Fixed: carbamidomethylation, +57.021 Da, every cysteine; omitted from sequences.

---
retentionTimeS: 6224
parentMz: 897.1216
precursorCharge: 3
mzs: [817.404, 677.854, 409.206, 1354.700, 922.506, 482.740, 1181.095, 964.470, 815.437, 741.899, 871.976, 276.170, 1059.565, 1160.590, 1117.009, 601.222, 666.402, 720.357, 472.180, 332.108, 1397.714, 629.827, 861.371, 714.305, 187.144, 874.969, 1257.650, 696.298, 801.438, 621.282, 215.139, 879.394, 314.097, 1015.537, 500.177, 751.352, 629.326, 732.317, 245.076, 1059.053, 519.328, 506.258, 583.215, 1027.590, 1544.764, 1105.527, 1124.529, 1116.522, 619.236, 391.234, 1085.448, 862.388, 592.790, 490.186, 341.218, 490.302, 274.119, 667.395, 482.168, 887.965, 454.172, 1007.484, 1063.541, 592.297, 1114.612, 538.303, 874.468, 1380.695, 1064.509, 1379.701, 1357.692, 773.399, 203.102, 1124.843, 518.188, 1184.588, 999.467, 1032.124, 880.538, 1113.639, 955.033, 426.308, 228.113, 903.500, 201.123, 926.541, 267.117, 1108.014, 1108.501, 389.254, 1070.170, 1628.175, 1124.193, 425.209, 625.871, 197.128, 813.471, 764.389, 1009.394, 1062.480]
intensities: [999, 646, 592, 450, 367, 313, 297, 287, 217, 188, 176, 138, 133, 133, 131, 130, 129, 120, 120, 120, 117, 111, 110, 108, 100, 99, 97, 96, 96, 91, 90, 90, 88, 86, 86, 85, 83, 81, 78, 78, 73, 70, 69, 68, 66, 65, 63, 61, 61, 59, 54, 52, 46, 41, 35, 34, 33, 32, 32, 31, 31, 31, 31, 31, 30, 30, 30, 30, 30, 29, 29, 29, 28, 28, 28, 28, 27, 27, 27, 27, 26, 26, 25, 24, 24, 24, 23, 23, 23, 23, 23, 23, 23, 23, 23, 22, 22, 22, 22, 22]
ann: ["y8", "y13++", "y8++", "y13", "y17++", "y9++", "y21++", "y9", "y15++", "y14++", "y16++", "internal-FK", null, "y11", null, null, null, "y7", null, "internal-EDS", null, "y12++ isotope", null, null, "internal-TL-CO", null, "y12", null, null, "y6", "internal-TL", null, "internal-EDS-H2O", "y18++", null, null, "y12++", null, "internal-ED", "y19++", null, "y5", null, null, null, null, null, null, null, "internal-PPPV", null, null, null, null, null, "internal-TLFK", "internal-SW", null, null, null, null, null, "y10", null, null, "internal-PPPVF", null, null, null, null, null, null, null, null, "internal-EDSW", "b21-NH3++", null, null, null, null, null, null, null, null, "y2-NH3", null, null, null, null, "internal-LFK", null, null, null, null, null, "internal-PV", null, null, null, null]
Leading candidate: [Acetyl]-ASKEDSWTLFKPPPVFPVDNSSAK
Match probability: 90%
Also possible: ASK[Acetyl]EDSWTLFKPPPVFPVDNSSAK, 10%
Modifications: acetylation on the N-terminus | Neutral mass: 2688.343 Da | Residues whose order the peaks leave open: A1-K3, E4-D5, N20-K24

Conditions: The origin of the sample is Homo sapiens. Experimental condition: strain: U2OS; treatment: hydroxyurea; time: 2 h; extract: His10-SUMO-2 conjugate purification (denaturing). Fragmentation by HCD.